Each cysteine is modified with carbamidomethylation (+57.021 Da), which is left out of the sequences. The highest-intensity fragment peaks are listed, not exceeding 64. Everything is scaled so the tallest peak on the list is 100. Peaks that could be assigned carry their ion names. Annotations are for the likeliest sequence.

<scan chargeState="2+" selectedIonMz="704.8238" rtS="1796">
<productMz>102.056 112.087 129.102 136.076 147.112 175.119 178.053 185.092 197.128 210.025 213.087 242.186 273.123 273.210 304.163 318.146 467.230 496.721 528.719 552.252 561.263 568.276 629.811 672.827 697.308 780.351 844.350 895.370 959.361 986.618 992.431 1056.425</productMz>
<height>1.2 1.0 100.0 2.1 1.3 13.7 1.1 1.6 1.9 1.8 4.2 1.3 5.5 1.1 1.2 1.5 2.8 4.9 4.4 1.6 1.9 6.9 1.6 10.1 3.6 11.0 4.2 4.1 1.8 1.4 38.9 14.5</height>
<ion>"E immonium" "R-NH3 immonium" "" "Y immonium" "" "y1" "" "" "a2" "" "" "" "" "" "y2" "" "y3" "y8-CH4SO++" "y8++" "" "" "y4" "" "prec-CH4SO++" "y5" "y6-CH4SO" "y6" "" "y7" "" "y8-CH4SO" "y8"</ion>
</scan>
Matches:
1) [Gln->pyro-Glu]-QIKPDM[Oxidation]ETYER | 99%
Intensity explained: 49%
Protein match: Pre-mRNA-splicing factor SYF2 (SYF2, O95926)
Residues: 141-151
Taxon: Homo sapiens
Measured neutral mass: 1407.633 Da
Order not fixed by the main ion series: Q1-K3

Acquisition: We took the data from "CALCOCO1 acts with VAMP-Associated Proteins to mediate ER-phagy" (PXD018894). Material from Homo sapiens was analysed. Sample conditions: strain: Flp-In T-REx HEK293; material: cell lysate; genotype: stable expression of EGFP-CALCOCO1; treatment: bait: EGFP-CALCOCO1; extract: GFP immunoprecipitate. The protein sample was treated with trypsin for digestion. The instrument was Q Exactive, and the fragmentation method was HCD.